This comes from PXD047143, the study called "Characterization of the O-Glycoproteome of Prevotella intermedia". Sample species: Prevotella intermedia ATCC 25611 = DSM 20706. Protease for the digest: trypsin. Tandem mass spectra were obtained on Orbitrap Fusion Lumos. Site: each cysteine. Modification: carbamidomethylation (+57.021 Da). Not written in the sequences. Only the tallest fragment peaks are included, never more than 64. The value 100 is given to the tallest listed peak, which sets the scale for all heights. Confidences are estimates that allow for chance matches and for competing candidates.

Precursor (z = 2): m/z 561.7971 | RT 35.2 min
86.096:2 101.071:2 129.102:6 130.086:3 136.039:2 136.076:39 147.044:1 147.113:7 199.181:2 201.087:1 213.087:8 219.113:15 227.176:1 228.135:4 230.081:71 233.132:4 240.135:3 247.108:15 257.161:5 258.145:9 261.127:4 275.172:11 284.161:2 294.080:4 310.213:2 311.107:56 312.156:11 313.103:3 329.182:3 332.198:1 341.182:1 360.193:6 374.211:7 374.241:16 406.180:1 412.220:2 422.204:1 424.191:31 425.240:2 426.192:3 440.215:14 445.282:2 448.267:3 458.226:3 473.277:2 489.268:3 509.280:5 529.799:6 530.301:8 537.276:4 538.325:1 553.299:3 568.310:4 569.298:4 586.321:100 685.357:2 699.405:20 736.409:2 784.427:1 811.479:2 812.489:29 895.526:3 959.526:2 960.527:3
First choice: YM[+15.9949]LIPDVQK (firm, 99%)
Formula: C51H83N11O15S
Calculated monoisotopic mass: 1121.5791 Da
Explained intensity: 77%
Backbone bonds with an ion: 8 of 8
Neutral mass: 1121.580 Da
Order not fixed by the main ion series: none
Identified fragments: {"147.11": "y1", "275.17": "y2", "374.24": "y3", "489.27": "y4", "586.32": "y5", "699.41": "y6", "812.49": "y7", "959.53": "y8", "311.11": "b2", "424.19": "b3", "537.28": "b4", "129.10": "y1-H2O", "130.09": "y1-NH3", "257.16": "y2-H2O", "258.15": "y2-NH3", "568.31": "y5-H2O", "569.30": "y5-NH3", "895.53": "y8-CH4SO", "247.11": "b2-CH4SO", "360.19": "b3-CH4SO", "406.18": "b3-H2O", "473.28": "b4-CH4SO", "685.36": "b6-CH4SO", "784.43": "b7-CH4SO", "509.28": "a4", "529.80": "parent-CH4SO 2+", "199.18": "int(LI-CO)", "213.09": "int(PD)", "227.18": "int(LI)", "228.14": "int(VQ)", "233.13": "int(M[+15.9949]L-CO)", "261.13": "int(M[+15.9949]L)", "312.16": "int(PDV)", "374.21": "int(M[+15.9949]LI)", "425.24": "int(IPDV)", "440.22": "int(PDVQ)", "86.10": "immonium L/I", "101.07": "immonium Q", "136.08": "immonium Y", "960.53": "y8 M+1"}